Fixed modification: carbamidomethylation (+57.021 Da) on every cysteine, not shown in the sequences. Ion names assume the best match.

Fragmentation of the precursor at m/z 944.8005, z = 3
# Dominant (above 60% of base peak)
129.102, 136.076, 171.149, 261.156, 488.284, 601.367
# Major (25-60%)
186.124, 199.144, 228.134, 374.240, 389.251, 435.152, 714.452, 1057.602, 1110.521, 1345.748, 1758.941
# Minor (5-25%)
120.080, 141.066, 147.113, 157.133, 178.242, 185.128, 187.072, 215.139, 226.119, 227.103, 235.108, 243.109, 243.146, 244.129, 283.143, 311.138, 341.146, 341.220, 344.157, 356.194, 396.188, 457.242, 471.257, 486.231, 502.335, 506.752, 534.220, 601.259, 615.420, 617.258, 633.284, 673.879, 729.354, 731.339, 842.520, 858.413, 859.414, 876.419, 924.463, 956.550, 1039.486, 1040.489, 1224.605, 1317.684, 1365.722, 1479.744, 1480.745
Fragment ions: 129.102 -> y(1)-H2O+, 261.156 -> y(2)+, 136.076 -> imm(Y), 488.284 -> y(4)+, 601.367 -> y(5)+, 1057.602 -> y(9)+, 228.134 -> int(LN), 714.452 -> y(6)+, 186.124 -> int(GK), 1110.521 -> b(10)+, 374.240 -> y(3)+, 601.259 -> b(6)+, 120.080 -> imm(F), 147.113 -> y(1)+, 243.109 -> int(NQ), 1040.489 -> b(9)+ isotope, 244.129 -> y(2)-NH3+, 956.550 -> y(8)+, 187.072 -> b(2)+, 859.414 -> b(8)-H2O+ isotope, 235.108 -> b(5)-NH3++, 283.143 -> int(FY-CO), 243.146 -> y(2)-H2O+, 344.157 -> int(TNQ), 858.413 -> b(8)-H2O+, 1480.745 -> y(13)+ isotope, 341.220 -> int(ILN), 471.257 -> y(4)-NH3+, 185.128 -> int(AL), 876.419 -> b(8)+, 486.231 -> b(5)+, 311.138 -> int(FY), 457.242 -> int(TNQI), 1039.486 -> b(9)+, 729.354 -> b(7)+, 157.133 -> int(AL-CO), 356.194 -> int(NQI), 1479.744 -> y(13)+
Proposed peptide: ADGKNDKFYALEDGSYTNQILNINK with an M+1 precursor 90%
Formula: C124H191N33O43

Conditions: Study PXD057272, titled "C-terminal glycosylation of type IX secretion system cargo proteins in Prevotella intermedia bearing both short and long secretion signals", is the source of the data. Sampled organism(s): Prevotella intermedia ATCC 25611 = DSM 20706. Sample details: strain: ATCC 25611; medium: brain-heart infusion and tryptic soy broth with hemin, vitamin K and cysteine; time: 24 h growth. Enzyme: trypsin. Measurements were performed with Orbitrap Fusion Lumos as the instrument.